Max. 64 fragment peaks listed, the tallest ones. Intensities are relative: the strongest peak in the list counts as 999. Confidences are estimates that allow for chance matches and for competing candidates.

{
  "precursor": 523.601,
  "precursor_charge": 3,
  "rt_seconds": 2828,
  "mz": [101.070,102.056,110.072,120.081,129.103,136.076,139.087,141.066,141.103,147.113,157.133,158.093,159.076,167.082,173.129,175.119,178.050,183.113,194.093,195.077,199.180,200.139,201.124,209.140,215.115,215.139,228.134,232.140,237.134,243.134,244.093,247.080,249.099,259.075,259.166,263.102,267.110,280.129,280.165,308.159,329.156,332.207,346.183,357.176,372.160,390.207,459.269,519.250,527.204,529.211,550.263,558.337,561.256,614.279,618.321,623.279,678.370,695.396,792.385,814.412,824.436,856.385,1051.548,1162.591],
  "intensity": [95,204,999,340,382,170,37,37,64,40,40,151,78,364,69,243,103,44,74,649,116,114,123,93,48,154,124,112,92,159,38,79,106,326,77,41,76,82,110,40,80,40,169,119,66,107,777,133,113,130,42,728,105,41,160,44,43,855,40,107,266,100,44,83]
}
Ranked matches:
1. QM(ox)LENLEHVLNGR (very strong)
Modified residues: oxidation on M2 | Elemental formula: C65H109N21O22S | Monoisotopic mass: 1567.7777 Da | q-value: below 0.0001 | Measured neutral mass: 1567.781 Da
Interpreted peaks:
101.070	a1
102.056	imm. E
110.072	imm. H
158.093	y1-NH3
175.119	y1
200.139	internal NL-CO
209.140	internal HV-CO
215.115	y2-NH3
215.139	internal LE-CO
228.134	internal NL
232.140	y2
237.134	internal HV
243.134	internal LE
244.093	internal EN
249.099	internal EH-H2O
259.075	b2-NH3
267.110	internal EH
329.156	y3-NH3
346.183	y3
357.176	internal LEN
372.160	b3-NH3
459.269	y4
558.337	y5
678.370	y6-NH3
695.396	y6
824.436	y7
856.385	b7-H2O
1162.591	y10-H2O

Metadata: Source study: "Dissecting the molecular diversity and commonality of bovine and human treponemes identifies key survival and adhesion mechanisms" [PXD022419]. Recorded for this sample: material: cell pellet. Proteins were cut into peptides with trypsin. What were the spectra measured on? Q Exactive.